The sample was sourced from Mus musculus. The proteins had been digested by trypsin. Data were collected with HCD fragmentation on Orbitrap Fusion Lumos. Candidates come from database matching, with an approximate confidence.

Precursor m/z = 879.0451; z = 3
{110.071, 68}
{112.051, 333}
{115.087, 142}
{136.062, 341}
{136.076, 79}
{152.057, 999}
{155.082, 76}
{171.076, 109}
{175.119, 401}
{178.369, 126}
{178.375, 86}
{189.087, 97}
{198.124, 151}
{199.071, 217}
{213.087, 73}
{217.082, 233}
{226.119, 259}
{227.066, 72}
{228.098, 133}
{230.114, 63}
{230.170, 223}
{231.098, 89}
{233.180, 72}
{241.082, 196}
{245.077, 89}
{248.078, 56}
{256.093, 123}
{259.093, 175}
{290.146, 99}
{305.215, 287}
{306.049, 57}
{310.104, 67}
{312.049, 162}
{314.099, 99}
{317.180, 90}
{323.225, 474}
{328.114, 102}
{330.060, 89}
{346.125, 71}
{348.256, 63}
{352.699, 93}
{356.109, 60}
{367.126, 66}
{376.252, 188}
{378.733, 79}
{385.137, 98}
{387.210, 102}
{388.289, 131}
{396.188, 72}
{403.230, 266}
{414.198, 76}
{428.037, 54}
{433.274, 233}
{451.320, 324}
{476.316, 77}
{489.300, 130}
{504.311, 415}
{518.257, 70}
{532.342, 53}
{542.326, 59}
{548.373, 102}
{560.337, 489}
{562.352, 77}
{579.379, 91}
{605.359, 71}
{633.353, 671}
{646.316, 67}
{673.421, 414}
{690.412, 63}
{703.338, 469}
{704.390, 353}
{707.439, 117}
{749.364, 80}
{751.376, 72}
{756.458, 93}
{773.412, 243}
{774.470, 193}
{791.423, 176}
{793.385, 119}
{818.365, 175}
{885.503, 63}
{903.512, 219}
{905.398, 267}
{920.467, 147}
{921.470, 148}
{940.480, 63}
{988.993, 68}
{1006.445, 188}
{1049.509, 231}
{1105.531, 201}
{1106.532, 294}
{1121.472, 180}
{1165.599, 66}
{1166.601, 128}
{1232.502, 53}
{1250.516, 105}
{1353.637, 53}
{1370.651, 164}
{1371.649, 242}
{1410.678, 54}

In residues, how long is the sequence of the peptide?
Residues: 22.

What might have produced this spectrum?
[TMTpro]-PSALTEGS[Phospho]EEEDTSDGGADIDR
Assignment confidence: 98%

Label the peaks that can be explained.
175.12,y1
290.15,y2
305.22,intact tag
328.11,EDT-H2O internal
346.13,EDT internal
403.23,y3
489.30,b2
518.26,y4
532.34,a3
542.33,b3-H2O
560.34,b3
646.32,y6
673.42,b4
703.34,y7
756.46,b5-H2O
774.47,b5
818.37,y8
885.50,b6-H2O
903.51,b6
905.40,y9
1006.45,y10
1121.47,y11
1232.50,y12-H2O
1250.52,y12

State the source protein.
Fibronectin type III domain-containing protein 1 (Fndc1, A0A6I8MWX0), residues 743 to 764.

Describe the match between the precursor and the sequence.
The m/z should be 879.0454 in theory, so the error is -0.3 ppm.